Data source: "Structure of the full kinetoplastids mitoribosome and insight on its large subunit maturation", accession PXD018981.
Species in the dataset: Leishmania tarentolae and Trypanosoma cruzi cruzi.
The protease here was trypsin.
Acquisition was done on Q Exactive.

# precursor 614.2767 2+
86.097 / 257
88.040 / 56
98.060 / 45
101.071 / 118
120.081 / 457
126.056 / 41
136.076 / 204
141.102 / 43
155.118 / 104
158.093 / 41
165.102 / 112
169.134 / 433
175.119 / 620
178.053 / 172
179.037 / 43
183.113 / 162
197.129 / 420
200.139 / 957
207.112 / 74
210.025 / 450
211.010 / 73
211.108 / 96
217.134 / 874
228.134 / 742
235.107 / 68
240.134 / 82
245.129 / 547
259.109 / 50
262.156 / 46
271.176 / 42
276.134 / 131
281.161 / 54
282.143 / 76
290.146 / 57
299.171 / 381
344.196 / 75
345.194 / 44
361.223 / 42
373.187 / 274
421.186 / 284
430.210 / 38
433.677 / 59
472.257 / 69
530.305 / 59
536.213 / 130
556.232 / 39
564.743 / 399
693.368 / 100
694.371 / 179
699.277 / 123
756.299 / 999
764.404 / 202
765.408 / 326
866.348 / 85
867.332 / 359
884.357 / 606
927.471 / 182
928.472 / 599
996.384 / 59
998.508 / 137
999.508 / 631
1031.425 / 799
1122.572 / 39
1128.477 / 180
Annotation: 88.040: D immonium; 101.071: Q immonium; 120.081: F immonium; 136.076: Y immonium; 158.093: y1-NH3; 169.134: a2; 175.119: y1; 197.129: b2; 217.134: int. PF-CO; 245.129: int. PF; 276.134: int. FQ; 290.146: y2; 344.196: b3; 373.187: int. PFQ; 421.186: y3; 430.210: int. PFQG; 433.677: y7-H2O^2; 472.257: b4; 536.213: y4; 556.232: y9-NH3^2; 564.743: y9^2; 699.277: y5; 756.299: y6; 866.348: y7-H2O; 867.332: y7-NH3; 884.357: y7; 1031.425: y8; 1128.477: y9
Proposed peptide: VPFQGYDMDR
Estimated probability: 99%
Modified residues: none
Chemical formula: C54H78N14O17S
Theoretical neutral mass: 1226.5390 Da
Precursor mass error: -0.1 ppm
Share of listed intensity explained: 56%
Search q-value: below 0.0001
Protein: Uncharacterized protein (LtaPh_2719700, A0A640KKQ5)
Protein's organism: Leishmania tarentolae
Order taken from the database: none